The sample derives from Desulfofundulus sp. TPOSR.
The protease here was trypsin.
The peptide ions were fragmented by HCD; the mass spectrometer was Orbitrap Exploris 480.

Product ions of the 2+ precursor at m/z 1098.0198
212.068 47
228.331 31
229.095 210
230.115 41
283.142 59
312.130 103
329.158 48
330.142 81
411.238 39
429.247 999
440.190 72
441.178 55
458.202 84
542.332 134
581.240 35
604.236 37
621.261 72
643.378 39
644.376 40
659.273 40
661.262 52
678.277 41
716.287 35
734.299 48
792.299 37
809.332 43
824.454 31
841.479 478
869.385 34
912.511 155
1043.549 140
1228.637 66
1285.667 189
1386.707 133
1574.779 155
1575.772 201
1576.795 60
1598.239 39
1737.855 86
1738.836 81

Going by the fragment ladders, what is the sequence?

The 2+ precursor ion, m/z 1098.0198, has neutral mass 2194.025 Da.

y ladder, read from the C-terminal end, beginning with water plus a proton (19.018):
y 429.247: +410.229 = a gap of unknown composition
y 542.332: +113.085 = L/I
y 643.378: +101.046 = T
y 841.479: +198.101 = a gap that may be P + T (this step gives no order)
y 912.511: +71.032 = A
y 1043.549: +131.038 = M
y 1228.637: +185.088 = a gap that may be A + N, or G + Q (this step gives no order)
y 1285.667: +57.030 = G
y 1386.707: +101.040 = T
y 1574.779: +188.072 = a gap that may be G + M, or S + T (this step gives no order)
y 1737.855: +163.076 = Y
The gap from the last y ion to the whole peptide (MH+) is 457.18, which corresponds to a gap of unknown composition

Start at 1.007 (a proton) and follow the b series from the N-terminus:
b2 229.095: +228.088 = a gap that may be M + P, or N + N (this step gives no order)
b3 330.142: +101.047 = T
b4 458.202: +128.060 = Q
b5 621.261: +163.059 = Y
b6 678.277: +57.016 = G
b7 809.332: +131.055 = M

These singly charged ions give only part of the sequence: [228.088]TQYGMTG[185.088]MA[198.101]TL[410.229]. Leu and Ile weigh the same, so both are written L.

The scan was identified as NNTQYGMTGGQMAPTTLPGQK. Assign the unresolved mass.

NN weighs 228.086, for the gap of 228.088.
GQ weighs 185.080, for the gap of 185.088.
PT weighs 198.100, for the gap of 198.101.
PGQK weighs 410.228, for the gap of 410.229.
Calculated mass 2194.015 Da; observed 2194.025 Da.

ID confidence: very high
Fragment ions:
212.068 b2-NH3
229.095 b2
230.115 internal TQ
283.142 internal PGQ
312.130 b3-H2O
330.142 b3
411.238 y4-H2O
429.247 y4
440.190 b4-H2O
441.178 b4-NH3
458.202 b4
542.332 y5
604.236 b5-NH3
621.261 b5
643.378 y6
661.262 b6-NH3
678.277 b6
792.299 b7-NH3
809.332 b7
824.454 y8-NH3
841.479 y8
912.511 y9
1043.549 y10
1228.637 y12
1285.667 y13
1386.707 y14
1574.779 y16
1575.772 y16 isotope
1737.855 y17